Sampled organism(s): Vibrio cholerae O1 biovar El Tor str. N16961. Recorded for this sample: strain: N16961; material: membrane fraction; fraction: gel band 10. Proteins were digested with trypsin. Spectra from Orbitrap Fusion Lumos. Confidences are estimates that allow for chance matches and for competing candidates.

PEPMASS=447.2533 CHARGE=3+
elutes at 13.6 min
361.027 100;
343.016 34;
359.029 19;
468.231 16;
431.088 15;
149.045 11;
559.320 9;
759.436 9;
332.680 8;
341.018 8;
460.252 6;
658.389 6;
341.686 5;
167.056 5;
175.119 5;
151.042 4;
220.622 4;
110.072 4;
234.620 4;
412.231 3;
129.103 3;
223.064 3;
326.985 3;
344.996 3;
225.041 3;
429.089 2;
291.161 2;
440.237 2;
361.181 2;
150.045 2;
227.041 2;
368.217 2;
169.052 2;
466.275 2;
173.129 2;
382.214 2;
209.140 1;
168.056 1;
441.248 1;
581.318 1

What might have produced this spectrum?
RSSHITVVVADR
Conf.: 0.99

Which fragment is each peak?
110.072 Imm-H
175.119 y1+
234.620 b4++
291.161 b5++
332.680 b6-H2O++
341.686 b6++
361.181 y3+
382.214 b7-H2O++
440.237 a4+
441.248 parent-H2O+++
460.252 y4+
468.231 b4+
559.320 y5+
581.318 b5+
658.389 y6+
759.436 y7+

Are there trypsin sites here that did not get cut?
1, on the C-terminal side of R1.

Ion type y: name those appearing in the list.
y1, y3, y4, y5, y6 and y7.